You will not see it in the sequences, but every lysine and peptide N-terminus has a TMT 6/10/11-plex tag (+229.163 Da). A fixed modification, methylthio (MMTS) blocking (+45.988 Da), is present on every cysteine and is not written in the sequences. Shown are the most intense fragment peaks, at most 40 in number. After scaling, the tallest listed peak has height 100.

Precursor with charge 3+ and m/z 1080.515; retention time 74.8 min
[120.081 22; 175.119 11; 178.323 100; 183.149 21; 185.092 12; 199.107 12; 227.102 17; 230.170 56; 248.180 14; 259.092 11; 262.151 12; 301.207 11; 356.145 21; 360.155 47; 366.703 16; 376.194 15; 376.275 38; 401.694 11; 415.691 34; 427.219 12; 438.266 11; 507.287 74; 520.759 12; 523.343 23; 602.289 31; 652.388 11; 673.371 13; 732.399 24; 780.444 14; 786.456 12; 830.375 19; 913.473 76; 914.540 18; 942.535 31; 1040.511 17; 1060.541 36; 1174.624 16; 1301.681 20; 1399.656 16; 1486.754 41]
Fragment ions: F immonium = 120.081, y1+ = 175.119, internal-PS = 185.092, internal-TP = 199.107, internal-PE = 227.102, cleaved tag = 230.170, internal-EE = 259.092, y2+ = 262.151, b1+ = 301.207, internal-PEE = 356.145, internal-PFD = 360.155, b5-H3PO4++ = 366.703, y3+ = 376.194, b5++ = 415.691, b2+ = 438.266, b3-H3PO4+ = 507.287, b7++ = 520.759, y5+ = 602.289, b5-H3PO4+ = 732.399, b5+ = 830.375, y8+ = 913.473, b7-H3PO4+ = 942.535, b7+ = 1040.511, y9+ = 1060.541, y11+ = 1301.681, b10+ = 1399.656
Interpretation: AHS(ph)PQPLPFDPEEPSQLFPLTPENSR
Estimated confidence: 0.99
Modified residues: phosphorylation on S3
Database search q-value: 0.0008
Organism: Mus musculus
Neutral mass: 3238.523 Da

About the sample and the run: Organism of origin: Mus musculus. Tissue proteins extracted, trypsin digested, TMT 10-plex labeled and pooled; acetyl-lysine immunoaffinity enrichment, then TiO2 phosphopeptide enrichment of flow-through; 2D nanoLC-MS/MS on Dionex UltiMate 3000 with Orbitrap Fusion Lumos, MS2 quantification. Sample details: strain: C57BL/6J; material: quadriceps muscle; extract: TiO2 phosphopeptide enrichment (acetyl-lysine flow-through); sex: female; mixed groups: young, aged, aged + Corylin, pooled reference. Protein digestion was performed with trypsin. The instrument was Orbitrap Fusion Lumos.